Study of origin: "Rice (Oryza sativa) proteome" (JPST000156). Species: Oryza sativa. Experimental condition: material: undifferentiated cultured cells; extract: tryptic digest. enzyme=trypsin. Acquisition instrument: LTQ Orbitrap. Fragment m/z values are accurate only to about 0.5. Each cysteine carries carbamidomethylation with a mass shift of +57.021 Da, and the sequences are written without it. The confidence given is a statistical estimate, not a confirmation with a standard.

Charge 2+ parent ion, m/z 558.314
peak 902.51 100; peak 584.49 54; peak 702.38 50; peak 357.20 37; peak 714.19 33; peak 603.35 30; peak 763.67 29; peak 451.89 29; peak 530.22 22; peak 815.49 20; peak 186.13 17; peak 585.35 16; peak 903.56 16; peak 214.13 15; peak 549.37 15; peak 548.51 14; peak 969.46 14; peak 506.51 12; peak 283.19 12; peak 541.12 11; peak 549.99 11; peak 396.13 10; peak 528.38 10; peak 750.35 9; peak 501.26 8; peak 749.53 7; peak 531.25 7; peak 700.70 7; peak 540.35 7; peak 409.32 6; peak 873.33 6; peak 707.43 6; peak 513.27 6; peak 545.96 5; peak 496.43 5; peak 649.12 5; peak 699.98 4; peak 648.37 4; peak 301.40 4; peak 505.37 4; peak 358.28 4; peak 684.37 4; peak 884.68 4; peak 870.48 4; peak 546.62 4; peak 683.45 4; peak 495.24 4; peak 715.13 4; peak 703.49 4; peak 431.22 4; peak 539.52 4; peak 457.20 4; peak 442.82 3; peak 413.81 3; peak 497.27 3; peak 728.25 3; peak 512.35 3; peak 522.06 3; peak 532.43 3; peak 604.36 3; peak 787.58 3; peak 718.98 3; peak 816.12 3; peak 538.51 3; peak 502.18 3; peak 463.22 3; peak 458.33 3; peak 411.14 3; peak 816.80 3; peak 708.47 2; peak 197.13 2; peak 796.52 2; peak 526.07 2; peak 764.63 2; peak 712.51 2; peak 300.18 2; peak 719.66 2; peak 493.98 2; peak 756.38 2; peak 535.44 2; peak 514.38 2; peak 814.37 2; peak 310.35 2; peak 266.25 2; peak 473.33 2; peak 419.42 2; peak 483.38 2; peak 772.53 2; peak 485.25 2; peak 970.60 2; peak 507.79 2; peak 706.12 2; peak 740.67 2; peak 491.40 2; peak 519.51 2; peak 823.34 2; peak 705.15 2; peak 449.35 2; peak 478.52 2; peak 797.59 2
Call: NVSIVGHYVK [0.99]
PTMs: none
Monoisotopic mass: 1114.6135 Da
Residues the ladder does not order: G6-H7
Peak labels: a2 at 186.13, b2-NH3 at 197.13, b2 at 214.13, b3-H2O at 283.19, b4-H2O at 396.13, y3 at 409.32, y8++ at 451.89, b5-H2O at 495.24, y9++ at 501.26, b5 at 513.27, b5 M+1 at 514.38, y4-H2O at 528.38, precursor-H2O++ at 549.37, y5 at 603.35, y5 M+1 at 604.36, y6 at 702.38, y6 M+1 at 703.49, b7 at 707.43, b7 M+1 at 708.47, y7 at 815.49, b8 at 870.48, y8 at 902.51, y8 M+1 at 903.56, b9 at 969.46, b9 M+1 at 970.60